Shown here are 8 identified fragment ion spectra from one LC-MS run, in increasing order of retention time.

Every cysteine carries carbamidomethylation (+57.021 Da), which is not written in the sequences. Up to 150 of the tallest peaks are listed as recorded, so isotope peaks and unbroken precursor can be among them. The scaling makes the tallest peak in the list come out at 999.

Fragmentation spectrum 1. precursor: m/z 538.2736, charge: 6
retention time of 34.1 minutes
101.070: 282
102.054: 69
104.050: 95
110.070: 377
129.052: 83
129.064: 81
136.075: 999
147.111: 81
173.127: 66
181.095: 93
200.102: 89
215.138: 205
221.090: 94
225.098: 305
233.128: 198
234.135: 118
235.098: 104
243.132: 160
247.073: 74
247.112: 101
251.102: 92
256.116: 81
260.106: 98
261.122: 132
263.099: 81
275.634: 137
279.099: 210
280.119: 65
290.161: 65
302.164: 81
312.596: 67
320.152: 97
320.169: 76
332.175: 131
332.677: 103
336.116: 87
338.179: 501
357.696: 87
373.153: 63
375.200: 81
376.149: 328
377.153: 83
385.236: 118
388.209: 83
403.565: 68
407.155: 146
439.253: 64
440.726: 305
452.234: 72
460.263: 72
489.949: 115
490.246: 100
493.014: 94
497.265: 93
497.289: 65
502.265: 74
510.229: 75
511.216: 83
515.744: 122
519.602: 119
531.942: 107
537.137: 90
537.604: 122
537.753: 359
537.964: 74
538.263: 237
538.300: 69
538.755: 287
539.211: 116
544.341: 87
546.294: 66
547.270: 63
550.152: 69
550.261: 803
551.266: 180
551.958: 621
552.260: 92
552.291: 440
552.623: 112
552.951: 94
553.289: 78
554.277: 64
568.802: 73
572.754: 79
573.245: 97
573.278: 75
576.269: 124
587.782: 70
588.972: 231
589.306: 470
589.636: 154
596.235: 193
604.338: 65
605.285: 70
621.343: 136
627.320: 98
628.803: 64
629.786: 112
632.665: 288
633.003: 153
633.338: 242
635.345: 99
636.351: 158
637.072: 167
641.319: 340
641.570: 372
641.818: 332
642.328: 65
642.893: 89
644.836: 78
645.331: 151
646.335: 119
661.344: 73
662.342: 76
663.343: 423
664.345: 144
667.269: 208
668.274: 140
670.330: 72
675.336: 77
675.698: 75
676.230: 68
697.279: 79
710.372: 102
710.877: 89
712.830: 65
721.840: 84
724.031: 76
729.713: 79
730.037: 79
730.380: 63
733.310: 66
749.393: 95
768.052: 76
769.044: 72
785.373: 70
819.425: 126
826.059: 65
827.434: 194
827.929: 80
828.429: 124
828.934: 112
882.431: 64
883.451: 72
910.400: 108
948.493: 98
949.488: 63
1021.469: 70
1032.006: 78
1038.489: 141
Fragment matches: y1 +K = 147.11; y5 = 621.34; y6 +Q = 749.39; y6²⁺ = 375.20; y7²⁺ +M = 440.73; y8²⁺ +I = 497.27; y12²⁺ = 710.37; y13³⁺ +H = 519.60; y14²⁺ +P = 827.43; y14³⁺ = 551.96; y16²⁺ +LE = 948.49; y16³⁺ = 632.67; y19³⁺ +YGA = 729.71; y20³⁺ +D = 768.05; b2 +HS = 225.10; b3 +L = 338.18; b5 +PD = 550.26; b5²⁺ = 275.63; b6 +L = 663.34; b6²⁺ = 332.18; b9 +PYD = 1038.49; b11²⁺ +YG = 629.79; b13²⁺ +AL = 721.84; b22³⁺ = 826.06; y4-H2O = 490.25; y11-H2O²⁺ = 644.84; y15-NH3²⁺ = 883.45; b3-H2O = 320.17; b6-H2O = 645.33; b13-H2O²⁺ = 712.83; a6 = 635.35; int(GA) = 129.06; int(AQ) = 200.10; int(LE-CO) = 215.14; int(YG) = 221.09; int(PY-CO) = 233.13; int(LE) = 243.13; int(MQ) = 260.11; int(PY) = 261.12; int(DYG) = 336.12; int(PYD) = 376.15; int(LHH) = 388.21; int(DYGA) = 407.16; int(LPDL) = 439.25; int(PYDY) = 539.21; int(PYDYG) = 596.24; int(PYDYGA) = 667.27; imm Q = 101.07; imm E = 102.05; imm M = 104.05; imm H = 110.07; imm Y = 136.08; b6²⁺ isotope = 332.68; int(PYD) isotope = 377.15; b5 isotope = 551.27; y14³⁺ isotope = 552.29; y14³⁺ 2nd isotope = 552.62; y16³⁺ isotope = 633.00; y16³⁺ 2nd isotope = 633.34; b6-H2O isotope = 646.34; b6 isotope = 664.35; int(PYDYGA) isotope = 668.27; y12²⁺ isotope = 710.88; y14²⁺ isotope = 827.93; y14²⁺ 2nd isotope = 828.43; y14²⁺ 3rd isotope = 828.93
Call: HSLPDLPYDYGALEPHINAQIMQLHHSK, 0.99
Modifications: none | Theoretical neutral mass: 3223.5873 Da | Backbone bonds with an ion: 17 of 27 | Measured neutral mass: 3223.598 Da

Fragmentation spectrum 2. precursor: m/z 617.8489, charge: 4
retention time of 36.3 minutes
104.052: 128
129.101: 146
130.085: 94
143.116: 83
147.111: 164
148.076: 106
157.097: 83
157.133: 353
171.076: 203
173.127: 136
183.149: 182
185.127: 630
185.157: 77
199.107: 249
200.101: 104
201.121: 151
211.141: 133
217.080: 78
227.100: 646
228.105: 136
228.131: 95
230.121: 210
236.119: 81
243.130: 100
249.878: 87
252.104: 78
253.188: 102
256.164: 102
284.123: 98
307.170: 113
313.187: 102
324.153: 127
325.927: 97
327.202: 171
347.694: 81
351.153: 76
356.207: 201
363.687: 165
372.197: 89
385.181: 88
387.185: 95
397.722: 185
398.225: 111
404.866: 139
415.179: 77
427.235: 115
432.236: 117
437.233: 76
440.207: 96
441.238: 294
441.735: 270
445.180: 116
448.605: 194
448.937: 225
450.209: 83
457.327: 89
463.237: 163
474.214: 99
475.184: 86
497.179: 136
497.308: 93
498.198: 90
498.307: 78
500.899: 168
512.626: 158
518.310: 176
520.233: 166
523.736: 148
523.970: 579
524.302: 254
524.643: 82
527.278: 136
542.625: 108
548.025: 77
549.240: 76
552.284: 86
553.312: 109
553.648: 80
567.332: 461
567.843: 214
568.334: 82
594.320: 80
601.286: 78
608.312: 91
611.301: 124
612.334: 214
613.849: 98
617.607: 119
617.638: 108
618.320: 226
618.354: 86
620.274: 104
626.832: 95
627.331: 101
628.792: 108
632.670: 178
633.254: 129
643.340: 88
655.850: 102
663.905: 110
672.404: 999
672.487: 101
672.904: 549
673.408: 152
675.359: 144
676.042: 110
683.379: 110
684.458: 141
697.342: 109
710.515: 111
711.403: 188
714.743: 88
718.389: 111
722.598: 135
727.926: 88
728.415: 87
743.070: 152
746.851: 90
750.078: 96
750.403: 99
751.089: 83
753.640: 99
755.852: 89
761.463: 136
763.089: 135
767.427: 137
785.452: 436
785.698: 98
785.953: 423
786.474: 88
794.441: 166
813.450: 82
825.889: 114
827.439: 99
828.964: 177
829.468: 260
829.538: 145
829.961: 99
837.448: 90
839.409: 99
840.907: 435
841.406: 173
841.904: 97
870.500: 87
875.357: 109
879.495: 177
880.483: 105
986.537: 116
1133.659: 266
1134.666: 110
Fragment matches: y1 +K = 147.11; y6 = 684.46; y10 = 1133.66; y10²⁺ = 567.33; y12²⁺ +PL = 672.40; y12³⁺ = 448.61; y14²⁺ +PE = 785.45; y14³⁺ = 523.97; y15²⁺ +S = 828.96; y16²⁺ +T = 879.50; y18²⁺ +DV = 986.54; b2 +IA = 185.13; b3 +A = 256.16; b4 +A = 327.20; b6 +GL = 497.31; b7 +D = 612.33; b8 +V = 711.40; y1-H2O = 129.10; y1-NH3 = 130.09; y13-H2O²⁺ = 727.93; y13-NH3²⁺ = 728.42; b7-H2O = 594.32; b9-H2O = 794.44; a2 = 157.13; int(AAG) = 200.10; int(AAGL) = 313.19; int(PEP) = 324.15; int(TSPE) = 415.18; int(PTNH) = 450.21; y12³⁺ isotope = 448.94; y14³⁺ isotope = 524.30; y12²⁺ isotope = 672.90; y12²⁺ 2nd isotope = 673.41; y14²⁺ isotope = 785.95; y15²⁺ isotope = 829.47; y10 isotope = 1134.67
Call: IAAAGLDVTSPEPLPTNHPLLTLK, 0.99
Modifications: none | Theoretical neutral mass: 2467.3686 Da | Backbone bonds with an ion: 12 of 23 | Measured neutral mass: 2467.366 Da

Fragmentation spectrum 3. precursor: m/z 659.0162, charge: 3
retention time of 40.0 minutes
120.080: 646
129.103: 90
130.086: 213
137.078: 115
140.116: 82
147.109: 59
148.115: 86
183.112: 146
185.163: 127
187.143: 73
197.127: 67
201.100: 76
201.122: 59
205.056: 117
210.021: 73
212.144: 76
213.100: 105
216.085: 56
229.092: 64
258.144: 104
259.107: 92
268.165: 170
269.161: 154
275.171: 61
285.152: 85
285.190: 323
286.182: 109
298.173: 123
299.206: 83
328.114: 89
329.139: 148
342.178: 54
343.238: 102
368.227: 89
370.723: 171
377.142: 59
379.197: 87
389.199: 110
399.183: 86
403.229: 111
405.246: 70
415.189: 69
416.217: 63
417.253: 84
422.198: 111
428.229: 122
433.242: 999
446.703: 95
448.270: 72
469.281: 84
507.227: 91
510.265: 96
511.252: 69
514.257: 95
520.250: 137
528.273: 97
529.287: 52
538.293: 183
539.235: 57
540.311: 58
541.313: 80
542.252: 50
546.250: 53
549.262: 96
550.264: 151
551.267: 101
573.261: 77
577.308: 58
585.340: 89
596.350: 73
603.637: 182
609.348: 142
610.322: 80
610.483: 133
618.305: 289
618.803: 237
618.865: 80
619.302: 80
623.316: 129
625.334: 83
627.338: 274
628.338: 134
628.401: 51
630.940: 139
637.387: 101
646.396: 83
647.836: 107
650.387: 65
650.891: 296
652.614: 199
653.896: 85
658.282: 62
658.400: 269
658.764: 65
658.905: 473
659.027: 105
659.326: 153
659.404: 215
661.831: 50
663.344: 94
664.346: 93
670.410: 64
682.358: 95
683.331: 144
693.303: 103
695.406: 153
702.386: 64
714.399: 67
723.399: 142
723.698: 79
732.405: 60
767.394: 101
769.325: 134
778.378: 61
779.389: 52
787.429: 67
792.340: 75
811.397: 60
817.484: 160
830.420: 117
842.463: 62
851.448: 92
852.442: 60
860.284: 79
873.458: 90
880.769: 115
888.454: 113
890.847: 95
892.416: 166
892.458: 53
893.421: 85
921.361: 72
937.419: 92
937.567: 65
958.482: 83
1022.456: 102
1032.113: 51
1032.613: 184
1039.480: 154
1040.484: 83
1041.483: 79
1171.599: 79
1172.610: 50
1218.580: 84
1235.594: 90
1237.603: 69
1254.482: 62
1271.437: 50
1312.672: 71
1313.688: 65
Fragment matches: y1 +K = 147.11; y2 +Q = 275.17; y3 +Q = 403.23; y4 +M[Oxidation] = 550.26; y5 +L = 663.34; y6²⁺ +N = 389.20; y7 +D = 892.42; y7²⁺ = 446.70; y8 +F = 1039.48; y8²⁺ = 520.25; y10 +PV = 1235.59; y10²⁺ = 618.31; b2 +IS = 201.12; b5 +VNN = 528.27; b6 +V = 627.34; b12 = 1312.67; y1-H2O = 129.10; y1-NH3 = 130.09; y2-NH3 = 258.14; y8-NH3 = 1022.46; y10-CH4SO = 1171.60; y10-NH3 = 1218.58; b2-H2O = 183.11; b5-H2O = 510.27; b5-NH3 = 511.25; b6-NH3 = 610.32; b7-NH3 = 723.40; int(FDN) = 377.14; int(SVNN) = 415.19; int(PVFDN) = 573.26; imm F = 120.08; y4 isotope = 551.27; y10²⁺ isotope = 618.80; y10²⁺ 2nd isotope = 619.30; b6 isotope = 628.34; y7 isotope = 893.42; y8 isotope = 1040.48; y8 2nd isotope = 1041.48; y10-CH4SO isotope = 1172.61
Call: ISVNNVLPVFDNLM[Oxidation]QQK, 0.99
Modifications: oxidation on M14 | Theoretical neutral mass: 1974.0244 Da | Backbone bonds with an ion: 12 of 16 | Measured neutral mass: 1974.027 Da

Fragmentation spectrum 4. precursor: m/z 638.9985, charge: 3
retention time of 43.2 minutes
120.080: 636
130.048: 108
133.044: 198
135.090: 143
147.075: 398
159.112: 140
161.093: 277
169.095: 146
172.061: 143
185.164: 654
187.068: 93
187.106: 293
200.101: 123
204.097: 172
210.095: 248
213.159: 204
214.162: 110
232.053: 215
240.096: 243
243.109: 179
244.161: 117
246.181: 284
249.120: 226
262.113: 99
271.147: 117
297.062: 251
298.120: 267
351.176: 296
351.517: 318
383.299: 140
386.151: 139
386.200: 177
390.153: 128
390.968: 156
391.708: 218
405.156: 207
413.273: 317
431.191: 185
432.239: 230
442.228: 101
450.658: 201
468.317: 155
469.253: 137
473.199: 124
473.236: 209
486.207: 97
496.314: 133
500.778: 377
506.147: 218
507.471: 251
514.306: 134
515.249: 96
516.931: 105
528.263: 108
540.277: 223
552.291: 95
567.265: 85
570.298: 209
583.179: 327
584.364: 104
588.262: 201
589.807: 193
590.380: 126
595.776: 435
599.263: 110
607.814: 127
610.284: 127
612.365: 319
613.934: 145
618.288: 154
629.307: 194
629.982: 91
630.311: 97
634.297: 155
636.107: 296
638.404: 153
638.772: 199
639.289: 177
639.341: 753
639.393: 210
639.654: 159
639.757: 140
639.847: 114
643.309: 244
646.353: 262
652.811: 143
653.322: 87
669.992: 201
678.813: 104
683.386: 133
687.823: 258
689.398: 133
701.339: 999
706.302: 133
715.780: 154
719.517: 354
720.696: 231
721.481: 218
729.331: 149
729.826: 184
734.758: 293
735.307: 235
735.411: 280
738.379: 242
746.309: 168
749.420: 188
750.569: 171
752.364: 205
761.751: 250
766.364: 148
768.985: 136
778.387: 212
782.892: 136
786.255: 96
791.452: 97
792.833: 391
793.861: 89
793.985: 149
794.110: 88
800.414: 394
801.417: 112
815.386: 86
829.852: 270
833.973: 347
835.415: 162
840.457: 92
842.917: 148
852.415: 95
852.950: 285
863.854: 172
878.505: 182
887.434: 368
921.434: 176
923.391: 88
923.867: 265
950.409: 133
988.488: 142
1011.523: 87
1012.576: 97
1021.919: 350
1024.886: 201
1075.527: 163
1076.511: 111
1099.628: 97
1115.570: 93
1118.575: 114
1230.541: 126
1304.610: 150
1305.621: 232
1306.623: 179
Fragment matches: y3 +FFR = 469.25; y4 +T = 570.30; y5 +M = 701.34; y5²⁺ = 351.18; y6 +V = 800.41; y7 +S = 887.43; y8 +T = 988.49; y9 +S = 1075.53; y12²⁺ +APM = 687.82; b2 +VI = 213.16; b4 +VT = 413.27; b7 +GAA = 612.37; b9 +PM = 840.46; b12 +STS = 1115.57; y4-H2O = 552.29; y6-H2O²⁺ = 391.71; y11-H2O²⁺ = 643.31; y12-H2O²⁺ = 678.81; y15-NH3²⁺ = 793.86; y16-H2O²⁺ = 842.92; a2 = 185.16; int(GAA) = 200.10; imm F = 120.08; y6 isotope = 801.42
Call: VIVTGAAPMSTSVMTFFR, 0.99
Modifications: none | Theoretical neutral mass: 1913.9743 Da | Backbone bonds with an ion: 11 of 17 | Measured neutral mass: 1913.974 Da

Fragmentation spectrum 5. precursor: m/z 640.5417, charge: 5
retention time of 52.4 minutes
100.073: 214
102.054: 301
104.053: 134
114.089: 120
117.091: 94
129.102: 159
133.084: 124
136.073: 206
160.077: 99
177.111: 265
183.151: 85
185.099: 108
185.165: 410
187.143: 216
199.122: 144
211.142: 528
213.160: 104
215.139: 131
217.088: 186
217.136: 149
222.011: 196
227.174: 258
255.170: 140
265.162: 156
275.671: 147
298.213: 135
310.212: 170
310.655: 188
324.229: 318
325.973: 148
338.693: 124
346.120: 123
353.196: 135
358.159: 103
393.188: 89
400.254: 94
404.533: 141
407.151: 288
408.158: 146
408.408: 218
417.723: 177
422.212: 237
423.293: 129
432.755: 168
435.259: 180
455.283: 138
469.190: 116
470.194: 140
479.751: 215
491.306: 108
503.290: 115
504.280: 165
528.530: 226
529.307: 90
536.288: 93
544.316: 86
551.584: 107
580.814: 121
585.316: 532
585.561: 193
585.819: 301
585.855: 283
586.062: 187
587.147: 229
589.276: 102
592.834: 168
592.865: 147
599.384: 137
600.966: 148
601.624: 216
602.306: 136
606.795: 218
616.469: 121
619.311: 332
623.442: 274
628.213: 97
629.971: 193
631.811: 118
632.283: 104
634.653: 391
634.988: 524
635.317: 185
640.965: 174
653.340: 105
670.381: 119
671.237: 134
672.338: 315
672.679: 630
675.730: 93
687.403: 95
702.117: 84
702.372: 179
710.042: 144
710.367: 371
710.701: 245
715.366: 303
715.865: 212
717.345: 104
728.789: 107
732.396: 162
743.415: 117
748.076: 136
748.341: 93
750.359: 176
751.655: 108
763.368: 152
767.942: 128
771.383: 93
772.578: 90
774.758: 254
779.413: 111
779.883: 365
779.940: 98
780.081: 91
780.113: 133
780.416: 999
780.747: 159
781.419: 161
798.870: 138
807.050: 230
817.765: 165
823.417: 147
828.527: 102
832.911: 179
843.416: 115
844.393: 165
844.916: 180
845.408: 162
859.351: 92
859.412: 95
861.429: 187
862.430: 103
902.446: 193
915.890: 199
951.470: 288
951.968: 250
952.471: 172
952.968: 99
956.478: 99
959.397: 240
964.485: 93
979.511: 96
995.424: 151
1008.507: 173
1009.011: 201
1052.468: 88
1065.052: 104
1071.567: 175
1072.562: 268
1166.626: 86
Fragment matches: y4 = 529.31; y4²⁺ = 265.16; y4³⁺ = 177.11; y5²⁺ +F = 338.69; y8 +NSS = 964.49; y12²⁺ = 715.37; y13²⁺ +E = 779.88; y14²⁺ +E = 844.39; y15³⁺ +I = 600.97; y16²⁺ +T = 951.47; y16³⁺ = 634.65; y17³⁺ +L = 672.34; y18³⁺ +I = 710.04; y20³⁺ +PL = 780.08; b2 +IV = 213.16; b4 +YQ = 504.28; b5 +D = 619.31; b6 +L = 732.40; b7 +E = 861.43; b9 +PL = 1071.57; y10-NH3²⁺ = 606.80; y13-NH3²⁺ = 771.38; b7-H2O = 843.42; b10-H2O = 1166.63; a2 = 185.17; int(PLI) = 324.23; int(DLE) = 358.16; imm E = 102.05; y16³⁺ isotope = 634.99; y16³⁺ 2nd isotope = 635.32; y17³⁺ isotope = 672.68; y12²⁺ isotope = 715.87; b7 isotope = 862.43; y16²⁺ isotope = 951.97; y16²⁺ 2nd isotope = 952.47; y16²⁺ 3rd isotope = 952.97
Call: IVYQDLEPLILTIEESIQHNSSFKPER, 0.99
Modifications: none | Theoretical neutral mass: 3197.6608 Da | Backbone bonds with an ion: 15 of 26 | Measured neutral mass: 3197.672 Da

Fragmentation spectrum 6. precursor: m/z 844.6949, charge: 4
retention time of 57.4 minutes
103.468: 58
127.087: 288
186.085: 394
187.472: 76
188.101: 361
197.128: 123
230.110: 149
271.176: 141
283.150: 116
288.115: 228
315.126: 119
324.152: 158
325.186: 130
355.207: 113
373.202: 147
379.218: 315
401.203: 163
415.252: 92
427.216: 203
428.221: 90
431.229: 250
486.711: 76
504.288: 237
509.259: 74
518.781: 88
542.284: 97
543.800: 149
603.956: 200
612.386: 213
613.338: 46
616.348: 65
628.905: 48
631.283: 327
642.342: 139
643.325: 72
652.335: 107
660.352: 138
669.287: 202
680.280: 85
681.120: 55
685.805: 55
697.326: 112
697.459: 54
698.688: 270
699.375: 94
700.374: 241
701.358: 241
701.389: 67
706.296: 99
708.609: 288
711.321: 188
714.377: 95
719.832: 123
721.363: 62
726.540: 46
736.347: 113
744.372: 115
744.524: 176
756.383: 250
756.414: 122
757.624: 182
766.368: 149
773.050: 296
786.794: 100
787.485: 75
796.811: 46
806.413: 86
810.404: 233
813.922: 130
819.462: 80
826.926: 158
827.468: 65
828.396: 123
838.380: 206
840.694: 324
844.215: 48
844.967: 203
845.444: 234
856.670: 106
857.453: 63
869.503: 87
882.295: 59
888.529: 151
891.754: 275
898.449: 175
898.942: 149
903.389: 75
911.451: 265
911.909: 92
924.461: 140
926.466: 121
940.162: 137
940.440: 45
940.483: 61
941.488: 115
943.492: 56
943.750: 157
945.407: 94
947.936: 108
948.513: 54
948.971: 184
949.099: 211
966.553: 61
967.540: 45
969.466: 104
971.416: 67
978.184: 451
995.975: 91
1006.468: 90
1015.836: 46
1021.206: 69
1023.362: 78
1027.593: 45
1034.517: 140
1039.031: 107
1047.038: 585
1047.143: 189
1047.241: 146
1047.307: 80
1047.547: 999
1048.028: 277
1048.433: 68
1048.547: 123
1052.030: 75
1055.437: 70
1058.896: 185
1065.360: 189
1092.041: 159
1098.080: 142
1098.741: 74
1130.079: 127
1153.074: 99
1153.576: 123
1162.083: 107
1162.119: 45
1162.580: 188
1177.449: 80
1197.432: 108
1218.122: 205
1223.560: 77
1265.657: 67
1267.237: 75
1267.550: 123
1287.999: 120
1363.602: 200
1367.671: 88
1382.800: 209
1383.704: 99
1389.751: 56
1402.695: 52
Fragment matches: y6 = 787.49; y7 +T = 888.53; y14²⁺ = 898.45; y15²⁺ +T = 948.97; y17²⁺ +PV = 1047.04; y20²⁺ +LQT = 1218.12; b2 +NA = 186.09; b7 = 699.38; b8 +E = 828.40; b9 +I = 941.49; y8-H2O²⁺ = 504.29; y19-NH3²⁺ = 1153.07; b8-H2O = 810.40; b9-NH3 = 924.46; b12-H2O = 1265.66; a3 = 271.18; y19-NH3²⁺ isotope = 1153.58
Call: NALEIASEILQTPVTEYDLYSHTSIWLLR, 0.90
Modifications: none | Theoretical neutral mass: 3374.7398 Da | Backbone bonds with an ion: 9 of 28 | Measured neutral mass: 3374.750 Da

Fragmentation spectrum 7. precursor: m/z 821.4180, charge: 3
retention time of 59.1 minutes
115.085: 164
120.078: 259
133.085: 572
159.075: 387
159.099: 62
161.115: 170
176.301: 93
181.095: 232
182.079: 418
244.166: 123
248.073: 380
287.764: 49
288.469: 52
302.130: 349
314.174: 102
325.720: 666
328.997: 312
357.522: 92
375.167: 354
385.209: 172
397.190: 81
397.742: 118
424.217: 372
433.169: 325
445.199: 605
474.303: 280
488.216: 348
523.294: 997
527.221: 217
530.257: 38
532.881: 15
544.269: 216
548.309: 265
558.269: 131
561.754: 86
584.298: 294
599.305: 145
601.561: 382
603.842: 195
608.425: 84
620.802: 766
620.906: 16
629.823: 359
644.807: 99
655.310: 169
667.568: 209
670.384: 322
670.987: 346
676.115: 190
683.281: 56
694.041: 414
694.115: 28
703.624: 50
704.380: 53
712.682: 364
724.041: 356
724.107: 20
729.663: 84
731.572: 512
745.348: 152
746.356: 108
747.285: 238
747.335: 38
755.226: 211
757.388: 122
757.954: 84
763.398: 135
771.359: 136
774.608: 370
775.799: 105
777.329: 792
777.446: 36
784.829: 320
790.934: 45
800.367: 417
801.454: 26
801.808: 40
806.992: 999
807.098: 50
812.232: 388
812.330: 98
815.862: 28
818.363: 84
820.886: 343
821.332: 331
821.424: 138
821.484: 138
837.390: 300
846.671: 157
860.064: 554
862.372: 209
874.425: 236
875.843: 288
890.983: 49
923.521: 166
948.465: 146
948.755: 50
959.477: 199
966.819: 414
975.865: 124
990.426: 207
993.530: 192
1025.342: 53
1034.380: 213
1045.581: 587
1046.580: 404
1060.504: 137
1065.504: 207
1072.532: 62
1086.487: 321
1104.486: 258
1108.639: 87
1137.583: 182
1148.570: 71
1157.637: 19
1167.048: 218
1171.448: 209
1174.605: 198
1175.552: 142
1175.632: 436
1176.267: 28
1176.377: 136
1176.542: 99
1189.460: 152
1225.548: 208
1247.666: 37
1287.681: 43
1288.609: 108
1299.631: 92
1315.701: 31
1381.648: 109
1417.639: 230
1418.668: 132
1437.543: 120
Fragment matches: y6 = 801.45; y8 +PF = 1045.58; y8²⁺ = 523.29; y9 +E = 1174.61; y10 +L = 1287.68; b2 +SA = 159.08; b5 +QAS = 445.20; b6 +V = 544.27; b9 +SCA = 862.37; b11 +LE = 1104.49; b12 +A = 1175.55; b13 +L = 1288.61; b14 +E = 1417.64; b11-H2O = 1086.49; imm F = 120.08; y8 isotope = 1046.58
Call: SAQASVSCALEALEPFWEVLVR, 0.90
Modifications: only the fixed ones | Theoretical neutral mass: 2461.2311 Da | Backbone bonds with an ion: 9 of 21 | Measured neutral mass: 2461.232 Da

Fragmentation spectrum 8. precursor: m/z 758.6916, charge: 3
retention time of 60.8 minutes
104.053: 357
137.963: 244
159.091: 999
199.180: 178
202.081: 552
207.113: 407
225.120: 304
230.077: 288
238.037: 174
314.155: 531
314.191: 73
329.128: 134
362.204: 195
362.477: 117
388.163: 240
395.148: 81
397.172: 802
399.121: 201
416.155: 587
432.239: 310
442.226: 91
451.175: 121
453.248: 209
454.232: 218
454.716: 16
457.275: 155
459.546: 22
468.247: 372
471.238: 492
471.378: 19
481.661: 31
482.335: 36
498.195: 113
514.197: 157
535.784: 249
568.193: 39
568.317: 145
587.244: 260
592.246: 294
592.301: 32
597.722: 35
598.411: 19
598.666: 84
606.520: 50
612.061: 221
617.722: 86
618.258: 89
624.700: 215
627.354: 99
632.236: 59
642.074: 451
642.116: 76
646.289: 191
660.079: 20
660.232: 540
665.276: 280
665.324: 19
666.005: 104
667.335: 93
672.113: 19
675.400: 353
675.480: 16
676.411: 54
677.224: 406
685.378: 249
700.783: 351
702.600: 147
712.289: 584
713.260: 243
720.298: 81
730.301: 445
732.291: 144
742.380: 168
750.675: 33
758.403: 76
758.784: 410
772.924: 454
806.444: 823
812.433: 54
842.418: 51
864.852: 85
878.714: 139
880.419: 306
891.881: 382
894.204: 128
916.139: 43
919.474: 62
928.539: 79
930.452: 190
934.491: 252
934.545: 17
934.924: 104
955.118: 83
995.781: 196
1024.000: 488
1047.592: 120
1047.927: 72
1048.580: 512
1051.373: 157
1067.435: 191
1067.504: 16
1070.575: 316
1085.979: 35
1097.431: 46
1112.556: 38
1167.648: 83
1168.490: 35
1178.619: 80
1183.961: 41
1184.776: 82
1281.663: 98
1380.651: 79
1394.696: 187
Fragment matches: y4 = 362.20; y7 +SIL = 675.40; y8 +M = 806.44; y9 +Q = 934.49; y10 +L = 1047.59; y11 +M = 1178.62; y13 +DT = 1394.70; y16²⁺ +SFM = 880.42; b2 +DN = 230.08; b3 +W = 416.16; y5-H2O = 457.28; b3-NH3 = 399.12; b4-NH3 = 498.20; b6-NH3 = 732.29; a2 = 202.08; a3 = 388.16; imm M = 104.05; imm W = 159.09
Call: DNWVSFMDTMLQMSILGSAK, 0.99
Modifications: none | Theoretical neutral mass: 2273.0530 Da | Backbone bonds with an ion: 10 of 19 | Measured neutral mass: 2273.053 Da

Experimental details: The biological source of the sample is Homo sapiens. Experimental condition: strain: HepaRG; material: differentiated HepaRG cells. The peptides come from proteins digested with trypsin. Source instrument: 6550 iFunnel Q-TOF LC/MS.